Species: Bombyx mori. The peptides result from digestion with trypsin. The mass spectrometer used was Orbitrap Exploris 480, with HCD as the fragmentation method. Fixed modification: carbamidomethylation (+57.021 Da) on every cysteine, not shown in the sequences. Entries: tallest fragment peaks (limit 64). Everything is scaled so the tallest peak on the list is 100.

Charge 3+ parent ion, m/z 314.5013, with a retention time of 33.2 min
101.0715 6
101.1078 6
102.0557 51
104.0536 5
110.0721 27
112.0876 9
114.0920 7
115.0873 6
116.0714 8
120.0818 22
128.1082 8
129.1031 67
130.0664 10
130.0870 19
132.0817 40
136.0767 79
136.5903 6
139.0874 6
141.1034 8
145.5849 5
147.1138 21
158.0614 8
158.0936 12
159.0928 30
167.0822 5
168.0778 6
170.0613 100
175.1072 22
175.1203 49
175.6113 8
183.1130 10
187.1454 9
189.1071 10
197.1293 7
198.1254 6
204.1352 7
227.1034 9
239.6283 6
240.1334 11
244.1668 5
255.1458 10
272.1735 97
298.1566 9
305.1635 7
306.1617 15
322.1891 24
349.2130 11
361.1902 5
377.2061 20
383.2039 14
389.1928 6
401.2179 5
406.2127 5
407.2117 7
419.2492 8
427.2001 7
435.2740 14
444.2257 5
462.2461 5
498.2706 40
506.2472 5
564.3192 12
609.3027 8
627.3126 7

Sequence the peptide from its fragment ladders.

With a charge of 3+, the precursor at m/z 314.5013 amounts to 940.482 Da as a neutral molecule.

Series: y; read from: C-terminus; start: water plus a proton (19.018):
y1 175.1203: +156.1025 = R
y2 272.1735: +97.0532 = P
y3 401.2179: +129.0444 = E
y4 498.2706: +97.0527 = P
y5 627.3126: +129.0420 = E
Last y -> MH+ (whole peptide): 314.18 = a gap (could be K + W, in either order)

Combined: [314.18 Da]EPEPR. These steps give only the mass of each gap.

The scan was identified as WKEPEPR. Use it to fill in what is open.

314.18 = WK (calculated 314.174)
Calculated mass 940.477 Da; observed 940.482 Da.

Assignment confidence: very strong, 99%
Fragment matches:
- 272.17: y2
- 102.06: immonium E
- 175.12: y1
- 498.27: y4
- 159.09: immonium W
- 383.20: y3-H2O
- 158.09: b2++
- 255.15: y2-NH3
- 112.09: immonium R-NH3
- 298.16: b2-NH3
- 609.30: y5-H2O
- 427.20: b3-NH3
- 627.31: y5
- 101.11: immonium K
- 136.59: y2++
- 401.22: y3
- 444.23: b3